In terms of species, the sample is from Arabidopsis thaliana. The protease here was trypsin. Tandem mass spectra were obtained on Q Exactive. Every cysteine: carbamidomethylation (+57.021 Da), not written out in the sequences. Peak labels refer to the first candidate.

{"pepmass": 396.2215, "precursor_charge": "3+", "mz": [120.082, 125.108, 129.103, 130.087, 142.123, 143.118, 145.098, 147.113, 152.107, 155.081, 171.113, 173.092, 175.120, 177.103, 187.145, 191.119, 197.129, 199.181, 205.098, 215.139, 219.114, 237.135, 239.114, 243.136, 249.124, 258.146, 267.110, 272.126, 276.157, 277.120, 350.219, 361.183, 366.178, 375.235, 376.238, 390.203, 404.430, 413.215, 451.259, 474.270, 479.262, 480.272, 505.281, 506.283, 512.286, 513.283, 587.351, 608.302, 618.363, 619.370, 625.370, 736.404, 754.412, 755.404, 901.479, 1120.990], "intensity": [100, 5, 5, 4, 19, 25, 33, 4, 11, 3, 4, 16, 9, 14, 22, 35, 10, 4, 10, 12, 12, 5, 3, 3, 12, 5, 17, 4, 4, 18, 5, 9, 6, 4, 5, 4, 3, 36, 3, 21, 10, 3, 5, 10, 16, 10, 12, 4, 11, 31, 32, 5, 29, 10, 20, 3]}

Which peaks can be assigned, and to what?
147.113,y1 +K
276.157,y2 +E
413.215,y3 +H
512.286,y4 +V
625.370,y5 +L
754.412,y6 +E
901.479,y7 +F
215.139,b2 +LT
129.103,y1-H2O
130.087,y1-NH3
258.146,y2-H2O
736.404,y6-H2O
197.129,b2-H2O
187.145,a2
145.098,TA-CO internal
155.081,TA-H2O internal
173.092,TA internal
191.119,AF-CO internal
219.114,AF internal
237.135,VH internal
239.114,HE-CO internal
243.136,EL internal
249.124,FE-CO internal
267.110,HE internal
277.120,FE internal
350.219,LVH internal
366.178,VHE internal
390.203,FEL internal
479.262,ELVH internal
120.082,Imm-F

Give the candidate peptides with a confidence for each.
LTAFELVHEK [99%]